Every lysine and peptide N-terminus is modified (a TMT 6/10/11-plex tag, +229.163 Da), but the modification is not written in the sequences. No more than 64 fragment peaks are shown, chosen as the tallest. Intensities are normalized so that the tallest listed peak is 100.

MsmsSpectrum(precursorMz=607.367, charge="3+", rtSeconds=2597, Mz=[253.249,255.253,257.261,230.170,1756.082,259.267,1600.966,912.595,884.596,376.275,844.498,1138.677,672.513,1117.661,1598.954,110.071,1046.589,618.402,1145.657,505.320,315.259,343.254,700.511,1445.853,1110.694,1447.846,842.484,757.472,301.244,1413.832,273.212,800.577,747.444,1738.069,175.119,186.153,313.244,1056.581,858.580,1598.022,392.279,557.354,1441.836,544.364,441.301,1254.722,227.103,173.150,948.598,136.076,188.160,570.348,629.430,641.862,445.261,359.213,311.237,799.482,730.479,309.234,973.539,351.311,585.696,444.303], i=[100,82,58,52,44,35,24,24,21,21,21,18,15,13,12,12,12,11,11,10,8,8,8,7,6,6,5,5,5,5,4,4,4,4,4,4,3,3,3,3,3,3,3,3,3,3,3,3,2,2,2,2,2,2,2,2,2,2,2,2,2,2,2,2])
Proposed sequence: LKM(ox)EPELEK
Estimated probability: 0.90
Calculated mass: 1819.0734 Da; Matched intensity: 26%; Neutral mass: 1819.079 Da; Residues the ladder does not order: none
Interpreted peaks: 230.170: tag ion, 315.259: a(1)+, 343.254: b(1)+, 376.275: y(1)+, 505.320: y(2)+, 618.402: y(3)+, 672.513: a(2)+, 700.511: b(2)+, 747.444: y(4)+, 844.498: y(5)+, 912.595: b(4)-CH4SO+, 973.539: y(6)+, 1056.581: y(7)-CH4SO+, 1413.832: y(8)-CH4SO+

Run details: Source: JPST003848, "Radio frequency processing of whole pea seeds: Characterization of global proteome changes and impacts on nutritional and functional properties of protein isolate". Organism(s): Lathyrus oleraceus subsp. oleraceus. Conditions of this sample: material: seed protein isolate. Proteolysis was carried out with trypsin. MS used: Q Exactive.